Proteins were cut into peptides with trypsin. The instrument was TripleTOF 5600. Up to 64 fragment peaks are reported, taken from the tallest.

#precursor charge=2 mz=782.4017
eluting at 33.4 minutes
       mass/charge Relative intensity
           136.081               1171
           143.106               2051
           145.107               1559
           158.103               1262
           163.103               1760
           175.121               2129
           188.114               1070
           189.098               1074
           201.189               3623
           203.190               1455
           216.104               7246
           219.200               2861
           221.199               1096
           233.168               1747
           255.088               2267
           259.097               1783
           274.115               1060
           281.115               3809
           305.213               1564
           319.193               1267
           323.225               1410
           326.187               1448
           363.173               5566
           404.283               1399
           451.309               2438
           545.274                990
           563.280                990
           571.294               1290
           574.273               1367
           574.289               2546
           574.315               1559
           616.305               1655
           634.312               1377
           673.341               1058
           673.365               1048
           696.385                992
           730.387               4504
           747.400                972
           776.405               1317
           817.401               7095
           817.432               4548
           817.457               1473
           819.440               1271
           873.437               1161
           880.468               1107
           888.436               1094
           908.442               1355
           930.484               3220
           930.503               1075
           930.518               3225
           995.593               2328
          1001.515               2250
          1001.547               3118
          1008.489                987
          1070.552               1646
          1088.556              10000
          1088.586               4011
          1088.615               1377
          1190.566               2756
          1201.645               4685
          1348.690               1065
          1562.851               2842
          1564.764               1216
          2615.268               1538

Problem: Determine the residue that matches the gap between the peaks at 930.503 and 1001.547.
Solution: For a gap of 71.044, the match is alanine (A), with residue mass 71.037.

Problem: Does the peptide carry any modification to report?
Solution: No modification to report.

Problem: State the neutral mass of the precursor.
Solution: The neutral mass is 1562.789 Da, from (m/z − 1.00728) × 2.

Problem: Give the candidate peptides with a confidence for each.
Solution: TNFLSALSGVGSSPAR [near certain]

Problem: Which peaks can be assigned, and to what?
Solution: 1088.556 y12 | 817.401 y9 | 363.173 b3 | 1201.645 y13 | 730.387 y8 | 1001.547 y11 | 574.289 y6 | 175.121 y1 | 616.305 b6-H2O | 1070.552 y12-H2O | 326.187 y3-NH3 | 634.312 b6 | 873.437 b9-H2O | 930.503 y10 | 673.365 y7 | 545.274 b5-H2O | 563.280 b5 | 747.400 b7

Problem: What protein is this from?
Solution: Pectin acetylesterase (Ahy_B10g100318, A0A444WW48), residues 312 to 327.